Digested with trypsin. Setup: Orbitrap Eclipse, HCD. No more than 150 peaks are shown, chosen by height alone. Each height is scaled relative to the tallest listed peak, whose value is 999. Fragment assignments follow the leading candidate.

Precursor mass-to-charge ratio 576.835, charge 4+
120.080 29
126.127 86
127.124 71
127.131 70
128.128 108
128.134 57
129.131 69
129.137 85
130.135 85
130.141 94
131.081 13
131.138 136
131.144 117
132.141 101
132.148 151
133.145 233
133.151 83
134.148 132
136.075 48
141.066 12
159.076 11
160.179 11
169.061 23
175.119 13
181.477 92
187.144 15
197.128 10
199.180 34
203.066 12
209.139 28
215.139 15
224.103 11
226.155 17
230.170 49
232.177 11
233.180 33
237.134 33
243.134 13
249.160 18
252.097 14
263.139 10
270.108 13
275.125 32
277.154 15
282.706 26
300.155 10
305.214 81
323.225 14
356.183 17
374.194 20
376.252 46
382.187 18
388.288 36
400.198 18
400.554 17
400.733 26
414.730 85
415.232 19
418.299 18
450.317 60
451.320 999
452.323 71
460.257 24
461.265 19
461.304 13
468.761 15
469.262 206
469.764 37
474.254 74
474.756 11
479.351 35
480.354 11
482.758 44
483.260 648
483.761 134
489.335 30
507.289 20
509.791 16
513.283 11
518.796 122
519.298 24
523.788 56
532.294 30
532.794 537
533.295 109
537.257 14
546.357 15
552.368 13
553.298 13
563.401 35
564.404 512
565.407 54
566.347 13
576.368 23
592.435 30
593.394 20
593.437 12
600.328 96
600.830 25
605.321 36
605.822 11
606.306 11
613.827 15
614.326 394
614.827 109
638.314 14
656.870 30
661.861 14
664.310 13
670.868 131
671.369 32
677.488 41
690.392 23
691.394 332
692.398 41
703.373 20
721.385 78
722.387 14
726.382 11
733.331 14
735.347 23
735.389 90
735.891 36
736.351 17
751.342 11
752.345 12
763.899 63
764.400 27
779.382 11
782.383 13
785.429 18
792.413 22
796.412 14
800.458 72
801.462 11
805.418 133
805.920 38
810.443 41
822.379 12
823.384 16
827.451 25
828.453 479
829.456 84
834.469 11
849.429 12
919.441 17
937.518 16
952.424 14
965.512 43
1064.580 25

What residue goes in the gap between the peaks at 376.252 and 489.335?
The residue matching the gap of 113.083 is leucine or isoleucine (L/I), residue mass 113.084.

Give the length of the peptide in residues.
Residue count: 15.

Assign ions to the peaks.
451.320 → y1+
564.404 → y2+
282.706 → y2++
677.488 → y3+
376.252 → b1+
489.335 → b2+
691.394 → b4+
828.453 → b5+
414.730 → b5++
965.512 → b6+
483.260 → b6++
1064.580 → b7+
532.794 → b7++
614.326 → b8++
670.868 → b9++
735.389 → b10++
763.899 → b11++
810.443 → b5-H2O+
474.254 → b6-H2O++
523.788 → b7-H2O++
605.321 → b8-H2O++
661.861 → b9-H2O++
726.382 → b10-H2O++
805.418 → b12-H2O++
800.458 → a5+
937.518 → a6+
131.081 → GT-CO internal
141.066 → GT-H2O internal
159.076 → GT internal
187.144 → TL-CO internal
197.128 → TL-H2O internal
203.066 → SD internal
209.139 → HV-CO internal
215.139 → TL internal
237.134 → HV internal
243.134 → LE internal
249.160 → YL-CO internal
263.139 → VY internal
275.125 → HH internal
277.154 → YL internal
300.155 → LEG internal
374.194 → HHV internal
400.198 → HVY internal
513.283 → HVYL internal
537.257 → HHVY internal
136.075 → immonium Y
305.214 → whole tag
126.127 → tag reporter
127.124 → tag reporter
127.131 → tag reporter
128.128 → tag reporter
128.134 → tag reporter
129.131 → tag reporter
129.137 → tag reporter
130.135 → tag reporter
130.141 → tag reporter
131.138 → tag reporter
131.144 → tag reporter
132.141 → tag reporter
132.148 → tag reporter
133.145 → tag reporter
133.151 → tag reporter
134.148 → tag reporter
415.232 → b5++ 13C
452.323 → y1+ 13C
474.756 → b6-H2O++ 13C
483.761 → b6++ 13C
533.295 → b7++ 13C
565.407 → y2+ 13C
605.822 → b8-H2O++ 13C
614.827 → b8++ 13C
671.369 → b9++ 13C
692.398 → b4+ 13C
735.891 → b10++ 13C
764.400 → b11++ 13C
801.462 → a5+ 13C
805.920 → b12-H2O++ 13C
829.456 → b5+ 13C

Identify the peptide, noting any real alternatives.
* [+304.2071]-ALSDHHVYLEGTLLK[+304.2071] (99%)